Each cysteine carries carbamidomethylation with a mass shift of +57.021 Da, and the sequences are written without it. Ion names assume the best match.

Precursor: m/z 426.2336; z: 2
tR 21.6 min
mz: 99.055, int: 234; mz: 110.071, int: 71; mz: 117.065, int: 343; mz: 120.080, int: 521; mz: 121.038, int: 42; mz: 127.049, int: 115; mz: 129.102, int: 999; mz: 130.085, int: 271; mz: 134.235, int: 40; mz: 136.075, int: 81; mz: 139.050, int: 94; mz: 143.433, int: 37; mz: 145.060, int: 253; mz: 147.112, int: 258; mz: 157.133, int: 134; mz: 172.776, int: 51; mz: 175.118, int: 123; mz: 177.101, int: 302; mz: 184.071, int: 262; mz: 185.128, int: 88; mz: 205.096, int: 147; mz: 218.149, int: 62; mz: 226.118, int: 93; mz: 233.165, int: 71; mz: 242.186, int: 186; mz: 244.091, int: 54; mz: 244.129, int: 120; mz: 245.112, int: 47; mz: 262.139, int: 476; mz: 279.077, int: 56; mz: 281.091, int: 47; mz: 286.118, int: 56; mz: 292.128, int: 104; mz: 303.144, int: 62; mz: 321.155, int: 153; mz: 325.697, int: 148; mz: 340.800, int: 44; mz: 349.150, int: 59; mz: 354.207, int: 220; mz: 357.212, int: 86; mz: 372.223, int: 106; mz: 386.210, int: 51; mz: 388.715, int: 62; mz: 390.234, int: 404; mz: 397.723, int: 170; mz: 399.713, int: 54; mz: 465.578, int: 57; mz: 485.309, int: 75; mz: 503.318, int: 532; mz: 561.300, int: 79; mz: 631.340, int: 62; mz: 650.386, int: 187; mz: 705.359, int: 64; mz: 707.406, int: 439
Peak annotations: a2 117.065, immonium F 120.080, b2-H2O 127.049, y1-H2O 129.102, y1-NH3 130.085, b2 145.060, y1 147.112, GF-CO internal 177.101, b3-H2O 184.071, GF internal 205.096, LK internal 242.186, y2-H2O 244.129, y2-NH3 245.112, y2 262.139, SGF internal 292.128, a4 321.155, y5 2+ 325.697, b4 349.150, y6 2+ 354.207, LKD internal 357.212, y3-H2O 372.223, y7-H2O 2+ 388.715, y3 390.234, y7 2+ 397.723, y4-H2O 485.309, y4 503.318, y5 650.386, b7 705.359, y6 707.406
Top candidate: GSGFLKDK
Reliability: high, 99%
Error: -2.6 ppm | Backbone bonds with an ion: 7 of 7 | From protein: Outer membrane efflux protein (Fjoh_1353, A5FK84) | Protein positions: 95-102 | Protein's organism: Flavobacterium johnsoniae

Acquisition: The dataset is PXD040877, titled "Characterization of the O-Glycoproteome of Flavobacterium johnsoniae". The sample was prepared from Flavobacterium johnsoniae UW101. Sample conditions: strain: UW101; extract: SDS-PAGE gel bands, trypsin digest. Proteins were subjected to digestion with trypsin. Instrument used: Orbitrap Fusion Lumos.